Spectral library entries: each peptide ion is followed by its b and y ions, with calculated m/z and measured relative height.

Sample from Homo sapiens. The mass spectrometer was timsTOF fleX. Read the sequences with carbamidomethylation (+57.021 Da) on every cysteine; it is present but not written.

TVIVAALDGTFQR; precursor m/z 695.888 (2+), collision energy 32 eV
314.207  65.62 = b3;
413.276  50.00 = b4;
484.313  95.31 = b5;
551.294  78.12 = y4;
555.350  53.12 = b6;
668.434  100.00 = b7;
723.342  17.19 = y6;
783.461  89.06 = b8;
836.426  82.81 = y7;
907.463  45.31 = y8;
978.500  81.25 = y9;
1077.569  81.25 = y10

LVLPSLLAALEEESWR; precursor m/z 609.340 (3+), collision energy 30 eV
361.198  62.26 = y2;
448.230  66.31 = y3;
510.329  12.24 = b5;
577.273  61.23 = y4;
623.413  81.64 = b6;
706.315  98.97 = y5;
736.497  63.28 = b7;
807.430  100.00 = y14²⁺;
807.534  57.13 = b8;
835.358  70.41 = y6;
878.571  47.95 = b9;
948.442  52.05 = y7;
991.655  60.21 = b10;
1019.479  77.54 = y8;
1203.600  14.28 = y10

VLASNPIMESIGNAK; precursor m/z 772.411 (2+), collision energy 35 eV
371.229  70.46 = b4;
389.214  74.80 = y4;
485.272  25.22 = b5;
589.330  26.10 = y6;
718.373  10.44 = y7;
849.413  29.57 = y8;
955.492  30.44 = b9;
962.498  56.54 = y9;
1059.550  100.00 = y10;
1155.608  31.30 = b11;
1173.593  54.79 = y11;
1260.625  57.37 = y12;
1331.662  10.44 = y13

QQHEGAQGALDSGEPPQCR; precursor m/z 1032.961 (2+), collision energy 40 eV
335.150  81.15 = y2;
657.314  14.49 = y5;
1045.437  23.19 = y9;
1229.558  37.67 = y11;
1286.579  100.00 = y12;
1408.609  14.49 = b14

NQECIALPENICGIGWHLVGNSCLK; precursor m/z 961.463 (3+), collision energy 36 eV
243.109  32.93 = b2;
372.151  32.18 = b3;
532.182  36.43 = b4;
607.311  33.72 = y10²⁺;
635.822  21.70 = y11²⁺;
645.266  66.65 = b5;
678.324  23.25 = y6;
716.303  59.33 = b6;
720.874  36.82 = y13²⁺;
777.392  31.40 = y7;
800.890  38.38 = y14²⁺;
829.387  100.00 = b7;
857.432  36.04 = y15²⁺;
914.453  36.43 = y16²⁺;
978.975  28.30 = y17²⁺;
1027.501  75.98 = y18²⁺;
1055.483  18.60 = b9;
1084.043  58.15 = y19²⁺;
1119.562  31.40 = y20²⁺;
1176.104  22.49 = y21²⁺;
1256.119  20.15 = y22²⁺;
1320.640  18.21 = y23²⁺

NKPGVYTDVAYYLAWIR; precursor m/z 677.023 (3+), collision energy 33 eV
438.217  81.93 = b8²⁺;
474.282  52.10 = y3;
492.769  56.25 = y7²⁺;
496.288  18.05 = b5;
523.269  50.00 = b10²⁺;
545.319  88.18 = y4;
658.404  100.00 = y5;
659.351  36.82 = b6;
821.467  40.28 = y6;
875.426  41.67 = b8;
893.962  8.33 = y15²⁺;
974.494  47.92 = b9;
984.530  42.36 = y7;
1045.531  41.67 = b10;
1055.567  19.45 = y8;
1154.636  67.38 = y9;
1208.595  46.53 = b11;
1555.779  54.88 = b14

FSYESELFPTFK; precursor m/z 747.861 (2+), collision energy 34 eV
235.108  40.67 = b2;
398.171  45.19 = b3;
492.282  47.46 = y4;
527.214  100.00 = b4;
614.246  32.20 = b5;
639.350  26.56 = y5;
743.288  50.83 = b6;
752.434  44.07 = y6;
856.372  45.75 = b7;
881.477  15.82 = y7;
968.509  33.33 = y8;
1003.441  24.29 = b8;
1097.551  28.81 = y9;
1260.615  32.20 = y10;
1348.610  23.17 = b11

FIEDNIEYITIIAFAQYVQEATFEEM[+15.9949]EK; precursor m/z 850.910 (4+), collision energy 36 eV
390.202  58.68 = b3;
423.191  86.78 = y3;
505.229  56.20 = b4;
552.233  62.81 = y4;
619.272  47.12 = b5;
629.269  85.08 = y10²⁺;
678.803  76.03 = y11²⁺;
681.276  9.91 = y5;
732.356  86.78 = b6;
824.364  45.46 = y13²⁺;
828.344  70.24 = y6;
861.399  67.76 = b7;
929.392  37.19 = y7;
933.417  47.12 = y15²⁺;
968.935  70.24 = y16²⁺;
1000.429  41.32 = y8;
1024.462  9.09 = b8;
1025.477  100.00 = y17²⁺;
1129.472  72.71 = y9;
1132.543  62.81 = y19²⁺;
1137.546  21.49 = b9;
1238.594  23.13 = b10;
1257.530  23.13 = y10;
1351.678  46.27 = b11;
1356.599  44.61 = y11;
1519.662  28.10 = y12

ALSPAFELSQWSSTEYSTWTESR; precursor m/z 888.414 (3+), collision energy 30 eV
262.151  100.00 = y2;
391.194  56.69 = y3;
440.250  33.33 = b5;
492.241  33.33 = y4;
515.235  39.99 = y8²⁺;
587.319  59.33 = b6;
630.281  73.34 = y10²⁺;
673.797  50.68 = y11²⁺;
678.321  14.00 = y5;
716.361  14.66 = b7;
779.368  43.33 = y6;
810.352  43.99 = y13²⁺;
829.445  41.99 = b8;
866.400  58.64 = y7;
874.382  62.01 = y14²⁺;
916.477  48.66 = b9;
917.898  53.32 = y15²⁺;
1029.464  57.32 = y8;
1044.536  45.34 = b10;
1158.506  50.00 = y9;
1230.615  19.34 = b11;
1240.056  39.99 = y21²⁺;
1433.618  14.00 = y12

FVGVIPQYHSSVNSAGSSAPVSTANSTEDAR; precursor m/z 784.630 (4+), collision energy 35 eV
247.144  19.75 = b2;
403.234  18.99 = b4;
432.196  17.00 = y8²⁺;
482.720  15.00 = y9²⁺;
490.226  18.01 = y4;
516.318  17.25 = b5;
526.236  10.50 = y10²⁺;
591.273  15.75 = y5;
624.297  100.00 = y12²⁺;
659.815  21.25 = y13²⁺;
678.305  18.01 = y6;
746.847  22.50 = y15²⁺;
758.383  42.75 = b14²⁺;
792.348  65.48 = y7;
793.902  7.00 = b15²⁺;
822.412  12.00 = b16²⁺;
863.385  23.25 = y8;
865.928  15.25 = b17²⁺;
909.444  17.50 = b18²⁺;
944.963  11.75 = b19²⁺;
964.433  14.50 = y9;
1041.552  2.75 = b9;
1051.465  11.00 = y10;
1150.533  14.75 = y11;
1172.582  19.25 = b24²⁺;
1229.604  3.50 = b25²⁺;
1247.586  7.50 = y12;
1314.684  14.25 = b12;
1318.623  5.25 = y13

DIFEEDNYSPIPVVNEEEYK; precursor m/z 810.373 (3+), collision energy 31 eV
376.187  22.46 = b3;
406.177  17.03 = y6²⁺;
439.219  25.73 = y3;
505.229  22.83 = b4;
553.772  100.00 = y9²⁺;
634.272  36.60 = b5;
658.840  29.35 = y11²⁺;
702.356  21.37 = y12²⁺;
811.347  36.23 = y6;
863.342  36.23 = b7;
898.423  16.66 = y15²⁺;
910.415  25.73 = y7;
962.944  28.98 = y16²⁺;
1009.484  7.61 = y8;
1026.405  18.48 = b8;
1027.465  47.09 = y17²⁺;
1101.000  27.17 = y18²⁺;
1106.536  19.20 = y9;
1113.437  9.78 = b9;
1210.490  21.74 = b10;
1316.673  23.91 = y11;
1323.574  33.69 = b11

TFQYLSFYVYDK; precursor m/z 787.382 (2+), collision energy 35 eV
262.140  47.29 = y2;
377.182  56.59 = b3;
425.203  50.39 = y3;
524.271  65.87 = y4;
540.245  100.00 = b4;
653.329  18.60 = b5;
687.335  41.87 = y5;
740.361  24.04 = b6;
834.403  31.79 = y6;
921.435  90.67 = y7;
1034.519  51.17 = y8;
1197.583  11.63 = y9;
1325.641  73.63 = y10

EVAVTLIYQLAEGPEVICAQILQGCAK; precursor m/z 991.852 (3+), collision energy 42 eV
282.134  100.00 = y5²⁺;
395.218  69.13 = y7²⁺;
435.202  72.38 = y4;
563.261  56.92 = y5;
574.781  65.88 = y10²⁺;
613.356  82.13 = b6;
676.345  31.71 = y6;
726.440  57.76 = b7;
789.429  74.79 = y7;
793.905  78.04 = y14²⁺;
822.416  77.25 = y15²⁺;
889.503  33.33 = b8;
988.524  50.42 = y9;
1017.562  67.51 = b9;
1124.559  21.15 = y20²⁺;
1148.555  19.51 = y10;
1201.683  18.70 = b11